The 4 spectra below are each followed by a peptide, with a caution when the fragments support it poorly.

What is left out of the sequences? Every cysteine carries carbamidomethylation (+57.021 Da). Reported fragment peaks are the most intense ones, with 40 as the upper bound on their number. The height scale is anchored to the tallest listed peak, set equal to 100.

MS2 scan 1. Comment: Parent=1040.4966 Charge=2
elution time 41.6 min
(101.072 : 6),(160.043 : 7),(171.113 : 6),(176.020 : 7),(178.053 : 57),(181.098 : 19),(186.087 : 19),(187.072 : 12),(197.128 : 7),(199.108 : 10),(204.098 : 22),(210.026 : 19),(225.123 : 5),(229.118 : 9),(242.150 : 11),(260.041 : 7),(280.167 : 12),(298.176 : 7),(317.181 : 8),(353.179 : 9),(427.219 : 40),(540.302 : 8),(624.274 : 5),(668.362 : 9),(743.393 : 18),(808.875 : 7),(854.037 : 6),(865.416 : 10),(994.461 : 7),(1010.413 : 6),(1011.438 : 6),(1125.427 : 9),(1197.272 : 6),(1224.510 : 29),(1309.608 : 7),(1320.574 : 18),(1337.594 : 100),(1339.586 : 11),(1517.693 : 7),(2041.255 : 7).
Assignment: VPPNNSNAAEDDLPTVELQG, good, 90%
Mass error: +1.4 ppm | Protein's organism: Homo sapiens | Neutral mass: 2078.979 Da
Interpreted peaks:
204.098 → y2+
317.181 → y3+
743.393 → y7+
197.128 → b2+
865.416 → b9+
994.461 → b10+
1224.510 → b12+
1337.594 → b13+
186.087 → y2-H2O+
187.072 → y2-NH3+
1320.574 → b13-NH3+
1517.693 → b15-H2O+
1309.608 → a13+
171.113 → int(PT-CO)
181.098 → int(PT-H2O)
199.108 → int(PT)
229.118 → int(DL)
242.150 → int(LQ)
280.167 → int(PTV-H2O)
298.176 → int(PTV)
427.219 → int(DLPT)
540.302 → int(PTVEL)
624.274 → int(PPNNSN)
668.362 → int(PTVELQ)
101.072 → imm(Q)

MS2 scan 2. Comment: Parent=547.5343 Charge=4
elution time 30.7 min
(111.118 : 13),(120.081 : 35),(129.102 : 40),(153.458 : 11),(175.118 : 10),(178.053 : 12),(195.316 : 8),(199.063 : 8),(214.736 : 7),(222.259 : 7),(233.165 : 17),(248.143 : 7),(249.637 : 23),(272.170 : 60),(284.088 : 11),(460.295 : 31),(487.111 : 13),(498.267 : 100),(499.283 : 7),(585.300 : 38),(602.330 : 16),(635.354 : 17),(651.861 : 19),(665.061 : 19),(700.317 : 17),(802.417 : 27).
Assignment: FLKAVDTNRASVGQDSPEPR, good, 90%
Mass error: +0.0 ppm | Protein's organism: Homo sapiens | Neutral mass: 2186.108 Da
Interpreted peaks:
175.118 → y1+
272.170 → y2+
498.267 → y4+
249.637 → y4++
585.300 → y5+
700.317 → y6+
460.295 → b4+
602.330 → b11++
651.861 → b12++
233.165 → a2+
120.081 → imm(F)

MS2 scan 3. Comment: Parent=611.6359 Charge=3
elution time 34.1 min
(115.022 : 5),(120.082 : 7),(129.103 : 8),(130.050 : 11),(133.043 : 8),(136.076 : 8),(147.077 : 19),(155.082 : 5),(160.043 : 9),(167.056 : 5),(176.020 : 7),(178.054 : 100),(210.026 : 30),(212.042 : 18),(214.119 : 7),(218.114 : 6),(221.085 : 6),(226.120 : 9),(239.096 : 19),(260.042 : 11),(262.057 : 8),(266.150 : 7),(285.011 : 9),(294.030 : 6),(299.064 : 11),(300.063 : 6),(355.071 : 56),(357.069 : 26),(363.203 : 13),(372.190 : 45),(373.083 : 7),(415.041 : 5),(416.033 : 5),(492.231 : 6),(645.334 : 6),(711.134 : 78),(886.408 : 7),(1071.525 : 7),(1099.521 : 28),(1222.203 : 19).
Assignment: VNPFRPGDSEPPPAPGAQ, good, 90%
Mass error: +0.3 ppm | Protein's organism: Homo sapiens | Neutral mass: 1831.886 Da
Interpreted peaks:
147.077 → y1+
218.114 → y2+
372.190 → y4+
214.119 → b2+
1099.521 → b10+
130.050 → y1-NH3+
1071.525 → a10+
120.082 → imm(F)

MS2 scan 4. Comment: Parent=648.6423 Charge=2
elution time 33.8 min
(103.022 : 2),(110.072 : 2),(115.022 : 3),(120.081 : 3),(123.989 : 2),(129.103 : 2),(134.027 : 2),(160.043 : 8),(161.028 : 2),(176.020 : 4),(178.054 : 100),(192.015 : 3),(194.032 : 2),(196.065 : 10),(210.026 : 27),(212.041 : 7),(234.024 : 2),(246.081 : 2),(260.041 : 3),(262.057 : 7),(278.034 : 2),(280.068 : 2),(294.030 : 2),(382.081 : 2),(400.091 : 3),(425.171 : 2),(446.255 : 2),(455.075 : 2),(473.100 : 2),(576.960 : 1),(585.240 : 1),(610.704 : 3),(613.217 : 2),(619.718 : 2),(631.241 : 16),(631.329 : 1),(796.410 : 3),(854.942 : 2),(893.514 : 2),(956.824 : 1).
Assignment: no reliable match
Neutral mass: 1295.270 Da

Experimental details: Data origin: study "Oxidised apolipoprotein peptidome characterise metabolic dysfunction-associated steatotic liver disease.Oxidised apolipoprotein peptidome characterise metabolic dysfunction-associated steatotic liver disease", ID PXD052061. Biological source: Homo sapiens. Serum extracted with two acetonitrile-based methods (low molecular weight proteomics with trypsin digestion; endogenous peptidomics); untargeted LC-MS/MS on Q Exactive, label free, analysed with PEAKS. Digestion: none; peptides measured without protease treatment. The mass spectrometer was Q Exactive.